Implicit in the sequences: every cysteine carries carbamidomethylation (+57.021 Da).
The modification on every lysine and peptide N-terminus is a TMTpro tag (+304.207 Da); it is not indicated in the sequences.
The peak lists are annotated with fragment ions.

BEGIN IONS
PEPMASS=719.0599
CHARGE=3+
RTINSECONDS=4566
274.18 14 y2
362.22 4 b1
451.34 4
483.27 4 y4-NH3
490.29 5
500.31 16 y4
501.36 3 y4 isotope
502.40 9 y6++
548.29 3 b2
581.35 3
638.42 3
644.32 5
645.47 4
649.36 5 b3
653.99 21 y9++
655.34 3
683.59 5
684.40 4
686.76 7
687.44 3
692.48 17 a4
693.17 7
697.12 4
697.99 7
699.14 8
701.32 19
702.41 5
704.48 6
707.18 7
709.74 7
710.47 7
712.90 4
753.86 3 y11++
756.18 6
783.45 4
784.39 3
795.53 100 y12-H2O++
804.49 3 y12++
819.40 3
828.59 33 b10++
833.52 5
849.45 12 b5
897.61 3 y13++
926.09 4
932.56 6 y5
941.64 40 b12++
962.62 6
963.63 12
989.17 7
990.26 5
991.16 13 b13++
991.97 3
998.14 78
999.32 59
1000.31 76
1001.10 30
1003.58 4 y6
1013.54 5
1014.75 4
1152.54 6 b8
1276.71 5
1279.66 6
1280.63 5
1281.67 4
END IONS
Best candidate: GWTAESSEAKPEVR
Posterior probability: 0.99
PTMs: only the fixed ones | Formula: C82[13C]14H153N21[15N]4O30 | Calculated mass: 2154.1566 Da | From protein: Uncharacterized protein KIAA1671 (KIAA1671, Q9BY89) | Taxon: Homo sapiens | Precursor neutral mass: 2154.158 Da | Order not shown by the fragments: A4-E5, S6-E8, P11-E12

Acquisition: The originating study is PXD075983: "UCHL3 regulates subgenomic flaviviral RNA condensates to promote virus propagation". Sample origin: Homo sapiens. Digestion: trypsin. The instrument was Q Exactive HF, and the fragmentation method was CID. MS2 resolution: low (0.5 m/z tolerance).